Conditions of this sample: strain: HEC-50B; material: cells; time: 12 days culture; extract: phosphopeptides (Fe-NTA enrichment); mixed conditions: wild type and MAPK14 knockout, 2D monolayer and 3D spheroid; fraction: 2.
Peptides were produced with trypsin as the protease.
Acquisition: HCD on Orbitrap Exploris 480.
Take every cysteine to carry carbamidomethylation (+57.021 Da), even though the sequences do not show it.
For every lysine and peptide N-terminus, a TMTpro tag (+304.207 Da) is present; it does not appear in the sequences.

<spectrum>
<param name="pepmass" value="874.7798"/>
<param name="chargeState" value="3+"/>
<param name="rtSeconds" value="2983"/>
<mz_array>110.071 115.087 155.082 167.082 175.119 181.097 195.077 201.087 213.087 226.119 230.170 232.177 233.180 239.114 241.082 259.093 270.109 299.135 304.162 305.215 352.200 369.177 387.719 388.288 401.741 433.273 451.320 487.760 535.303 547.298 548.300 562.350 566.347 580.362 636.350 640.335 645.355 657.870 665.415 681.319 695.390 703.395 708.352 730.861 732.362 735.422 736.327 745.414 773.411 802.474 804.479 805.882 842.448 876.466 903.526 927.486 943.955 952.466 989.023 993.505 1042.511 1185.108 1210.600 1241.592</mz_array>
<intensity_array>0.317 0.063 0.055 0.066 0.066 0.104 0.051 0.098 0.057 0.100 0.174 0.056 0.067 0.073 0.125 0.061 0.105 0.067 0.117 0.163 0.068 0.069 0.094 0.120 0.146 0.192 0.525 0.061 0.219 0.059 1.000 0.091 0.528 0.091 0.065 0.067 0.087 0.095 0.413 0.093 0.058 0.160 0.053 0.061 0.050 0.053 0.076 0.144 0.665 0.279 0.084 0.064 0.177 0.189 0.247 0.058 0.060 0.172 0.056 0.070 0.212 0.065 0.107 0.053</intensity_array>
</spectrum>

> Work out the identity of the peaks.
- y1 +K, 451.32
- y2 +D, 566.35
- y3 +V, 665.42
- y4 +H, 802.47
- y4++, 401.74
- y5 +T, 903.53
- y9++, 657.87
- b1 +Q, 433.27
- b2 +D, 548.30
- b3 +P, 645.36
- b4 +Q, 773.41
- b6 +PG, 927.49
- b7 +D, 1042.51
- y10-H2O++, 732.36
- y14-H3PO4++, 876.47
- y16-H3PO4++, 989.02
- b9-H3PO4, 1210.60
- a4, 745.41
- int(PG), 155.08
- int(DP), 213.09
- int(PQ), 226.12
- int(TH), 239.11
- int(PGD), 270.11
- int(PSN), 299.14
- int(ITH), 352.20
- int(PGDV), 369.18
- immonium H, 110.07
- whole tag, 305.22

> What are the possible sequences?
1. QDPQPGDVS[+79.9663]PSNITHVDK [0.90]

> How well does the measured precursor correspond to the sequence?
Theoretical m/z = 874.7734, thus error = +7.3 ppm.